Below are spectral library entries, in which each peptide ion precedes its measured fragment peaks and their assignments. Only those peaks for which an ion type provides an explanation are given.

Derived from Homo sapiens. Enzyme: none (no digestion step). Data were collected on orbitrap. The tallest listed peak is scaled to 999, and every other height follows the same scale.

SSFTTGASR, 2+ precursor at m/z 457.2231
74.061 109 imm. T
112.087 38 imm. R-NH3
120.081 999 imm. F
129.066 76 int GA
147.077 219 a2
175.072 185 b2
175.120 140 y1
207.113 77 int SF-CO
221.129 115 int FT-CO
231.115 39 int FT-H2O
235.108 34 int SF
245.126 31 y2-NH3
249.124 102 int FT
262.151 32 y2
287.652 29 y6-H2O^2
304.130 153 b3-H2O
322.141 36 b3
333.189 43 y3
390.210 377 y4
404.702 59 y8-H2O^2
423.192 27 b4
473.249 25 y5-H2O
491.258 739 y5
592.306 875 y6
721.367 205 y7-H2O
739.373 417 y7
P(correct): 0.99

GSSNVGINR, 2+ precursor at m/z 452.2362
72.082 114 imm. V
86.097 33 imm. L/I
87.056 28 imm. N
112.087 15 imm. R-NH3
117.066 63 a2
145.061 94 b2
171.114 15 int GI
175.120 100 y1
184.073 39 int SN-H2O
186.124 34 int NV-CO
202.083 134 int SN
214.083 69 b3-H2O
214.119 23 int NV
272.136 55 y2-NH3
283.141 29 int SNV-H2O
289.162 102 y2
301.152 22 int SNV
328.126 43 b4-H2O
329.109 44 b4-NH3
346.136 28 b4
402.247 92 y3
417.207 14 a5
428.182 29 b5-NH3
442.243 41 y4-NH3
445.205 33 b5
459.268 999 y4
558.337 273 y5
655.355 42 y6-NH3
672.380 146 y6
741.397 49 y7-H2O
742.384 31 y7-NH3
759.412 117 y7
P(correct): 0.99

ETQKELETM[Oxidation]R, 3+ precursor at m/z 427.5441
101.072 198 imm. Q
102.056 697 a1
175.119 406 y1
203.102 95 a2
212.103 116 y3^2
213.087 203 b2-H2O
322.154 137 y2
341.147 87 b3-H2O
359.204 784 y3-CH4SO
423.203 837 y3
469.242 176 b4-H2O
488.247 750 y4-CH4SO
516.763 167 y8-H2O^2
534.235 411 y4-H2O
552.244 591 y4
598.284 999 b5-H2O
601.331 125 y5-CH4SO
665.333 207 y5
711.367 281 b6-H2O
730.375 166 y6-CH4SO
776.352 97 y6-H2O
794.370 144 y6
922.468 125 y7
1033.500 239 y8-NH3
P(correct): 0.99

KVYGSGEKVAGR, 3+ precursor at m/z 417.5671
101.108 31 a1
102.056 63 imm. E
136.076 150 imm. Y
175.120 123 y1
221.093 47 int YG
228.170 22 b2
232.142 44 y2
303.179 240 y3
402.249 299 y4
430.734 208 y9^2
503.263 59 y10-H2O^2
530.344 92 y5
703.342 44 b7-H2O
716.404 60 y7
721.352 63 b7
803.443 44 y8
842.448 34 y9-H2O
860.463 242 y9
1023.526 999 y10
1122.596 303 y11
P(correct): 0.99

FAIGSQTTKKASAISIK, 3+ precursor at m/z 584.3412
129.102 45 y1-H2O
130.087 18 y1-NH3
147.113 42 y1
183.113 22 int IS-H2O
191.118 252 a2
201.124 53 int IS
219.113 200 b2
260.196 18 y2
347.229 63 y3
618.384 19 y6
673.395 12 y13-NH3^2
689.420 56 y7
758.445 11 y15-NH3^2
817.516 59 y8
945.616 34 y9
1046.662 44 y10
1147.710 46 y11
1258.735 30 y12-NH3
1275.756 29 y12
1362.796 130 y13
1401.800 120 y14-H2O
1419.816 940 y14
1514.880 109 y15-H2O
1532.901 999 y15
1585.931 29 y16-H2O
1603.939 369 y16
P(correct): 0.99

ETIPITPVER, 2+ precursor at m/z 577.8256
86.097 216 imm. L/I
175.120 40 y1
183.150 121 int IP-CO
203.104 26 a2
211.145 66 int IP
213.087 167 b2-H2O
231.098 76 b2
312.192 49 int TIP
326.172 65 b3-H2O
462.785 11 y8^2
483.255 13 y4-NH3
500.284 131 y4
601.332 237 y5
714.416 75 y6
793.456 65 y7-H2O
794.445 15 y7-NH3
811.469 999 y7
924.555 27 y8
P(correct): 0.99